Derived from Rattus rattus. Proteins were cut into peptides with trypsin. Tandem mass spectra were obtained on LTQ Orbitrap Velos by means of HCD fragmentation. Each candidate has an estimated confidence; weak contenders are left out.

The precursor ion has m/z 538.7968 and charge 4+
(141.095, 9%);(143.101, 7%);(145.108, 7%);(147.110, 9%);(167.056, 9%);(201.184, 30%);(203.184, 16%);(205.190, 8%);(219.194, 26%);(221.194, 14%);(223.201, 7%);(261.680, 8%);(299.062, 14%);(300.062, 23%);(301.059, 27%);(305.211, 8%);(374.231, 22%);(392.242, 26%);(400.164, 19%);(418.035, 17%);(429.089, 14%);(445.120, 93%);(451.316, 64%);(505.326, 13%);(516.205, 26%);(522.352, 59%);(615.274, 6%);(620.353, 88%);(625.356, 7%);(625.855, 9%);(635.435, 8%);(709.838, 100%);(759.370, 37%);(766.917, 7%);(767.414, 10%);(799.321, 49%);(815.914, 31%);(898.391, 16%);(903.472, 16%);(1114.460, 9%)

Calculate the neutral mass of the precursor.
Subtract 1.00728 from the m/z and multiply the result by 4: 2151.158 Da.

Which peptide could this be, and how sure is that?
(+304.21)-SLDPADERDDVLAK(+304.21)
Reliability: 99%

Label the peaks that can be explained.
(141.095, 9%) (?);(143.101, 7%) (?);(145.108, 7%) (?);(147.110, 9%) (?);(167.056, 9%) (?);(201.184, 30%) (?);(203.184, 16%) (?);(205.190, 8%) (?);(219.194, 26%) (?);(221.194, 14%) (?);(223.201, 7%) (?);(261.680, 8%) (y2++);(299.062, 14%) (?);(300.062, 23%) (?);(301.059, 27%) (?);(305.211, 8%) (tag ion);(374.231, 22%) (y7+++);(392.242, 26%) (b1);(400.164, 19%) (?);(418.035, 17%) (?);(429.089, 14%) (?);(445.120, 93%) (?);(451.316, 64%) (y1);(505.326, 13%) (b2);(516.205, 26%) (int DERD);(522.352, 59%) (y2);(615.274, 6%) (?);(620.353, 88%) (b3);(625.356, 7%) (y8++);(625.855, 9%) (y8++ 13C);(635.435, 8%) (y3);(709.838, 100%) (b10++);(759.370, 37%) (b11++);(766.917, 7%) (y11++);(767.414, 10%) (y11++ 13C);(799.321, 49%) (?);(815.914, 31%) (b12++);(898.391, 16%) (?);(903.472, 16%) (b6);(1114.460, 9%) (?)

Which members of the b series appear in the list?
b1, b2, b3, b6, b10, b11 and b12.